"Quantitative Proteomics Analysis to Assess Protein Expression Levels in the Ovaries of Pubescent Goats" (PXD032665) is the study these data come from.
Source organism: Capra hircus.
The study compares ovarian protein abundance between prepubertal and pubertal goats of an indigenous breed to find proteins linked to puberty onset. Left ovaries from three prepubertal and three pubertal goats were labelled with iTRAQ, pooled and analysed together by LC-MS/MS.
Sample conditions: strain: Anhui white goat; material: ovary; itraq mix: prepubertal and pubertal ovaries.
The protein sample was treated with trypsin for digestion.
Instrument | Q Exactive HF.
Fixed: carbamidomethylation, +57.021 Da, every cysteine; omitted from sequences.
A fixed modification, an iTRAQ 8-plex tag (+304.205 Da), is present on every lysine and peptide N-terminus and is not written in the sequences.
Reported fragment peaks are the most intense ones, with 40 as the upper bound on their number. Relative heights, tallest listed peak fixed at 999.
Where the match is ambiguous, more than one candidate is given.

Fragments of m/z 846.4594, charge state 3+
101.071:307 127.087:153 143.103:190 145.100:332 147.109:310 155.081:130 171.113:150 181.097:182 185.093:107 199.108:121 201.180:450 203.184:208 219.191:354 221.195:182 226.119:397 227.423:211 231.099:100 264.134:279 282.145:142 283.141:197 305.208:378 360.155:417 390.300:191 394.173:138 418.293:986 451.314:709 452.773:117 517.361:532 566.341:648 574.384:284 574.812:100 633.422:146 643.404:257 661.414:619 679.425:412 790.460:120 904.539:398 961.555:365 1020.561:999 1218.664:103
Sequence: IVGSPFDPTTEQGPQIDK, confident, 99%
Mods: only the fixed ones
Calculated mass: 2536.3634 Da
Explained intensity: 76%
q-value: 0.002
Explained peaks: Imm-Q 101.071, internal GP-CO 127.087, internal GP 155.081, internal PT-CO 171.113, internal PT-H2O 181.097, internal SP 185.093, internal PT 199.108, internal PQ 226.119, internal QGP 283.141, intact tag 305.208, internal PFD 360.155, a1 390.300, b1 418.293, y1 451.314, y5²⁺ 452.773, b2 517.361, y2 566.341, b3 574.384, a4 633.422, b4-H2O 643.404, b4 661.414, y3 679.425, y4-NH3 790.460, y5 904.539, y6 961.555, b7 1020.561, b9 1218.664